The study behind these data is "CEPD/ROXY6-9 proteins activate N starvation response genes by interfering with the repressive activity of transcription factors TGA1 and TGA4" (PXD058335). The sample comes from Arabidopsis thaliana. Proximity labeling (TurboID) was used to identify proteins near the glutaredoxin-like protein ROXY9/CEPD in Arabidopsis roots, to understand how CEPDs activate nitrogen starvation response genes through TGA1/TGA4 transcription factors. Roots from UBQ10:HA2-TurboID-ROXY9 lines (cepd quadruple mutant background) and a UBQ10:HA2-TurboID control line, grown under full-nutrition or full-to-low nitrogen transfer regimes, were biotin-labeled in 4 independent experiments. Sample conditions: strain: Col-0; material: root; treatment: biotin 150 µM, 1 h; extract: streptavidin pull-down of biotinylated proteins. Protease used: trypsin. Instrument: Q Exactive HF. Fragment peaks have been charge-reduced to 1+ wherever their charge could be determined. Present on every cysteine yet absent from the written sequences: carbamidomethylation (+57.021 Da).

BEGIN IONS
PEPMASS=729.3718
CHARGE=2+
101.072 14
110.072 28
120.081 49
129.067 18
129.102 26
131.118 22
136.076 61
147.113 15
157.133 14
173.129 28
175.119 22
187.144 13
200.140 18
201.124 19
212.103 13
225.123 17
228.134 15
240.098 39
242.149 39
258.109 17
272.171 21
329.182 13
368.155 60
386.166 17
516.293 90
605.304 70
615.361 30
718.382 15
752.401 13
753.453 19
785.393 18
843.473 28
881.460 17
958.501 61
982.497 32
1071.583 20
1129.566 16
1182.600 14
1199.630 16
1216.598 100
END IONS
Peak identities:
| m/z | ion |
|---|---|
| 175.12 | y1 |
| 605.30 | y5 |
| 718.38 | y6 |
| 881.46 | y7 |
| 982.50 | y8 |
| 1129.57 | y9 |
| 1216.60 | y10 |
| 242.15 | b2 |
| 329.18 | b3 |
| 225.12 | b2-NH3 |
| 101.07 | Q immonium |
| 120.08 | F immonium |
| 136.08 | Y immonium |
Best hit: IQSFTYIPFEGR [confident]
PTMs: none
Precursor error: -4.1 ppm
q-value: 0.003
Further peaks fit a co-eluting peptide: EQQIDDLVPFPR [z=2] - b2 258.11, y2 272.17, b3 386.17, y4 516.29, y5 615.36, y7 843.47, y8 958.50, y9 1071.58